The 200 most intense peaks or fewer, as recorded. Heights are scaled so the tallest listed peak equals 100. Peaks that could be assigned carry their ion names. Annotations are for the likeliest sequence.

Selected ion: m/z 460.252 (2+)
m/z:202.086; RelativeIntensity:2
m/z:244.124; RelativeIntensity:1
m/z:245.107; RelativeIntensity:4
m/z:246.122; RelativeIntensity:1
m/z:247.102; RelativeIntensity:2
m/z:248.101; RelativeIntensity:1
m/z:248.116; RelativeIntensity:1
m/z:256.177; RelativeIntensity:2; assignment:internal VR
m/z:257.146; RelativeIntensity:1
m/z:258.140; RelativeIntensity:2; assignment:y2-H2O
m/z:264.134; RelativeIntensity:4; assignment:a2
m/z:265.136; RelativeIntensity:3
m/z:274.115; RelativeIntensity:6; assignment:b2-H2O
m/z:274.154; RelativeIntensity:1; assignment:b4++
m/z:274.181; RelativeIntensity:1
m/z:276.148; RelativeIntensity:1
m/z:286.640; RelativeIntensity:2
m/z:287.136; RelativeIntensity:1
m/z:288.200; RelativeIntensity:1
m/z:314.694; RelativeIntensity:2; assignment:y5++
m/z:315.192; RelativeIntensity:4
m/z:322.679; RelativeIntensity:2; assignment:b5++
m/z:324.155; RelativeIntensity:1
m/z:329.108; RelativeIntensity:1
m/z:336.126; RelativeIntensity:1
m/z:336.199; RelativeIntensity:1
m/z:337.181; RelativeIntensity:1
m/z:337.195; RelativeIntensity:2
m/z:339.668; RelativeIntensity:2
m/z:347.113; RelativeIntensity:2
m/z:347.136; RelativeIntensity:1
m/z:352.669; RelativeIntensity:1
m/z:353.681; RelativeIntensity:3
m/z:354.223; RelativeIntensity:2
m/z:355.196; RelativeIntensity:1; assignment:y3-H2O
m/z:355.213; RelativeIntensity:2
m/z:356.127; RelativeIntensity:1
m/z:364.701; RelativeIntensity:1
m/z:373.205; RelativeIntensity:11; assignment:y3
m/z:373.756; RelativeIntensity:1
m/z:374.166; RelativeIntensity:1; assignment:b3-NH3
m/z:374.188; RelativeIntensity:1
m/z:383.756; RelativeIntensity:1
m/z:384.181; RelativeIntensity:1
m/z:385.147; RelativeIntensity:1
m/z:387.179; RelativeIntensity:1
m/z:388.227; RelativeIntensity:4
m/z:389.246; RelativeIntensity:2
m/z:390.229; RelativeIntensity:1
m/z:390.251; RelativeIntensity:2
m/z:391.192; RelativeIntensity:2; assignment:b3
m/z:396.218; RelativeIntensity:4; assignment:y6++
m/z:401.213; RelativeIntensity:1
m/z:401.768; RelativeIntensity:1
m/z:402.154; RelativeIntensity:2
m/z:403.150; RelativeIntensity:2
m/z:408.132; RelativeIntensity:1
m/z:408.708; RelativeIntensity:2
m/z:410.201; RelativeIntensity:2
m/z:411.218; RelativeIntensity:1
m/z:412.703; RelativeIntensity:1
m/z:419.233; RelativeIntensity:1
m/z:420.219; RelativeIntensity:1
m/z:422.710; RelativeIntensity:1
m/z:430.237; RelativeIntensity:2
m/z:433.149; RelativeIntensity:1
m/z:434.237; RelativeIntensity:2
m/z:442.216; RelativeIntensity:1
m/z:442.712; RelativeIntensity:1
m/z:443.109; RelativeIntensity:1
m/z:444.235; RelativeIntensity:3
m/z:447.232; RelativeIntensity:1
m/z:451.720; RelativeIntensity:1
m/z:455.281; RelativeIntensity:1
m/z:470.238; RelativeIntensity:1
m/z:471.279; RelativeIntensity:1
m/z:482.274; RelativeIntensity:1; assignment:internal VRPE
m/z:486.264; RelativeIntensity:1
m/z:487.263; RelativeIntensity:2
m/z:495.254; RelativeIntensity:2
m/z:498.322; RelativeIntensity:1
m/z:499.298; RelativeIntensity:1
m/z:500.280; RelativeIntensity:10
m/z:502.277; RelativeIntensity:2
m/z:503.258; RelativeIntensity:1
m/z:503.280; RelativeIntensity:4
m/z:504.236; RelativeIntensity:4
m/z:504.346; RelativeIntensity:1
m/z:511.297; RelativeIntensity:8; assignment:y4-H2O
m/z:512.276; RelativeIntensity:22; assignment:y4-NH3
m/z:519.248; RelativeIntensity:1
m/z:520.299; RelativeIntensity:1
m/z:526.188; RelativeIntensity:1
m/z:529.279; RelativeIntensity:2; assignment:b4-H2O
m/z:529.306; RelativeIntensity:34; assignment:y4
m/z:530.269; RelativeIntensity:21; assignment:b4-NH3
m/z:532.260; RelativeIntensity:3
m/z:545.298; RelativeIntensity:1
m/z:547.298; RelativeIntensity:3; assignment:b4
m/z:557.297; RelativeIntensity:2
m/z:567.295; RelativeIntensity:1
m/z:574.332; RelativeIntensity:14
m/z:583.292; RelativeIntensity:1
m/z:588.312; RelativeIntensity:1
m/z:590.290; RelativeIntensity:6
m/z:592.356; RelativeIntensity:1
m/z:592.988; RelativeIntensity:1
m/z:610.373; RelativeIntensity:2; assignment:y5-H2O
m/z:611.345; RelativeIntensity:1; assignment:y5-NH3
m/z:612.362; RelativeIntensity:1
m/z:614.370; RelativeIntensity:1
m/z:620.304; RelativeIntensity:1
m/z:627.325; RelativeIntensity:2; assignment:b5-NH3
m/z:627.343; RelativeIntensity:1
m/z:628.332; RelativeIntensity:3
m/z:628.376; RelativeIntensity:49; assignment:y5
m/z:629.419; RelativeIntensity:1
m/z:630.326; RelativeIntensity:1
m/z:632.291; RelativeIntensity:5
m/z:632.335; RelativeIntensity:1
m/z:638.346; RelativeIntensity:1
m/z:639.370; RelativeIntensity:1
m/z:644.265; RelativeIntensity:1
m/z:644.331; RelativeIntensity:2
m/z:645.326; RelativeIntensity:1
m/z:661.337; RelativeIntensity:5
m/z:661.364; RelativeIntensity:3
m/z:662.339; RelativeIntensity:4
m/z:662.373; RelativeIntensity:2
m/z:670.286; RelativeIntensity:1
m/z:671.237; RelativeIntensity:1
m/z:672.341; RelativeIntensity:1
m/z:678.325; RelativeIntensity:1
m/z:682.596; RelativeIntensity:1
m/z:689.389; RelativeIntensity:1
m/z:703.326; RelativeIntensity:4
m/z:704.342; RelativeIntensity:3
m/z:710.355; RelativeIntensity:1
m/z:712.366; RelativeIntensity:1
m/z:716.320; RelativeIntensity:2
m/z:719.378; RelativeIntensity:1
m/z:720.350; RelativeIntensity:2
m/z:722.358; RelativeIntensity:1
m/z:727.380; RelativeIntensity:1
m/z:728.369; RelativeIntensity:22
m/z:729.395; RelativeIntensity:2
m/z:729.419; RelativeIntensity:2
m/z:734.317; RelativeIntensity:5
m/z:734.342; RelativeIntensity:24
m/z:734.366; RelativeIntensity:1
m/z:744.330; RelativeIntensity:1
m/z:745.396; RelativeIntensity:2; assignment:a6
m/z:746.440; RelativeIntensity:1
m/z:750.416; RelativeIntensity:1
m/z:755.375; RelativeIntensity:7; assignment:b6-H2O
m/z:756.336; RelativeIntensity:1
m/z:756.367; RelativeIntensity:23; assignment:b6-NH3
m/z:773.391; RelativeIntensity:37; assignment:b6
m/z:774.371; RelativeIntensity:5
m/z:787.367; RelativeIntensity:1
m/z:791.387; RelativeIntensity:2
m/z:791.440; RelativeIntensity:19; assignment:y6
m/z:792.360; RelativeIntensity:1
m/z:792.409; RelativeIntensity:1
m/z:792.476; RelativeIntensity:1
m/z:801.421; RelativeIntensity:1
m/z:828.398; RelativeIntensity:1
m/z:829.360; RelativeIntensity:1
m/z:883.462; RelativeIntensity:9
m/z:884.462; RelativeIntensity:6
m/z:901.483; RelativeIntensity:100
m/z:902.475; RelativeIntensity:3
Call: QYVRPEK 0.99
Molecular formula: C41H66N12O12; Intensity explained: 40%; Cleavages seen: 6 of 6; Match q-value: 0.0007; Source protein: Fumarate hydratase class II (fumC, Q9A6I5); Location: 452-458; Protein's organism: Caulobacter vibrioides; Neutral mass: 918.489 Da; Peptide ends: one end was not made by the enzyme; Order not fixed by the main ion series: none

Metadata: The sample material stems from Caulobacter vibrioides NA1000. Caulobacter vibrioides strains with mutated or truncated PcoB (outer membrane copper transporter) and PcoA were compared by proteomics of periplasmic/outer membrane fractions. The study asks how the PcoB N-terminal domain affects PcoA and PcoB abundance and stability. Periplasmic/OM extraction with Zwittergent, FASP digestion with trypsin or trypsin/Glu-C, nanoElute C18 column, timsTOF Pro PASEF, Mascot search. Recorded for this sample: strain: NA1000; medium: PYE. The protein sample was treated with trypsin for digestion. Measured on timsTOF Pro.